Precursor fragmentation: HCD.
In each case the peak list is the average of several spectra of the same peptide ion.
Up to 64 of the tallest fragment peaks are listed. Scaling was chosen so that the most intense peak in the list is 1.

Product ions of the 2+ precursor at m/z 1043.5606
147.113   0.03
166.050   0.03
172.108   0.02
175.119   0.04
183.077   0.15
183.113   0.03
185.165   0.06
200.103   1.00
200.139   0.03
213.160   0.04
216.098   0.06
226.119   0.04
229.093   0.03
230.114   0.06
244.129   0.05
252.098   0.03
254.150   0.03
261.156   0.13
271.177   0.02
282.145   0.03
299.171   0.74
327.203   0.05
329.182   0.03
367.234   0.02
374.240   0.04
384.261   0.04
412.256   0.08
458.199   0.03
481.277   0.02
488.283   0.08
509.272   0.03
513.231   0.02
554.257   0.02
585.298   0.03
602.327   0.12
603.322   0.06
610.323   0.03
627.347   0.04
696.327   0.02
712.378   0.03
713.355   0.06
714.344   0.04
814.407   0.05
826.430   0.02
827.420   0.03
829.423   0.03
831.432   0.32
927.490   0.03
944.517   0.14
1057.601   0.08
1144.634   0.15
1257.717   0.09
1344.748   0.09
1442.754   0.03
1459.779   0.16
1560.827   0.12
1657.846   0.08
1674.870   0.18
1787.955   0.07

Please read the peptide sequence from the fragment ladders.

The 2+ precursor at m/z 1043.5606 corresponds to a neutral mass of 2085.107 Da.

y series, read from the C-terminus, beginning at water plus a proton (19.018):
y1 147.113: +128.095 = K
y2 261.156: +114.043 = N
y3 374.240: +113.084 = L/I
y4 488.283: +114.043 = N
y5 602.327: +114.044 = N
y7 831.432: +229.105 = tentatively Q + T, order unknown
y8 944.517: +113.085 = L/I
y9 1057.601: +113.084 = L/I
y10 1144.634: +87.033 = S
y11 1257.717: +113.083 = L/I
y12 1344.748: +87.031 = S
y13 1459.779: +115.031 = a mass that would fit D
y14 1560.827: +101.048 = T
y15 1674.870: +114.043 = N
y16 1787.955: +113.085 = L/I
Subtracting the last y ion from MH+: 298.16 = a gap that this step does not resolve

From a start of one proton (1.007), the b ions read from the N-terminal end:
b2 200.103: +199.096 = tentatively A + Q, order unknown
b3 299.171: +99.068 = V
b4 412.256: +113.085 = L/I
b6 627.347: +215.091 = tentatively N + T, or Q + S, order unknown

That gives <gap 199.096>VLNT<gap 115.031>SLSLL<gap 229.105>NNLNK; these steps do not settle the rest. I and L are not distinguished.

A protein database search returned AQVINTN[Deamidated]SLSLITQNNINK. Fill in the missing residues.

199.096 Da is AQ, whose residues add up to 199.096.
115.031 Da is N[Deamidated], whose residues add up to 115.027.
229.105 Da is TQ, whose residues add up to 229.106.
The peptide's calculated mass is 2085.107 Da.

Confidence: high, 99%
Interpreted peaks: y1 = 147.11; a2 = 172.11; b2-NH3 = 183.08; int VI-CO = 185.17; b2 = 200.10; int VI = 213.16; int NT = 216.10; int NN = 229.09; int TQ = 230.11; y2-NH3 = 244.13; y2 = 261.16; a3 = 271.18; b3-NH3 = 282.15; b3 = 299.17; int VIN = 327.20; int INT = 329.18; y3 = 374.24; a4 = 384.26; b4 = 412.26; int TQNN = 458.20; y4 = 488.28; b5-NH3 = 509.27; y5-NH3 = 585.30; y5 = 602.33; y5 13C = 603.32; b6-NH3 = 610.32; b6 = 627.35; y6-NH3 = 713.36; y7-NH3 = 814.41; y7 = 831.43; y8-NH3 = 927.49; y8 = 944.52; y9 = 1057.60; y10 = 1144.63; y11 = 1257.72; y12 = 1344.75; y13-NH3 = 1442.75; y13 = 1459.78; y14 = 1560.83; y15-NH3 = 1657.85; y15 = 1674.87; y16 = 1787.96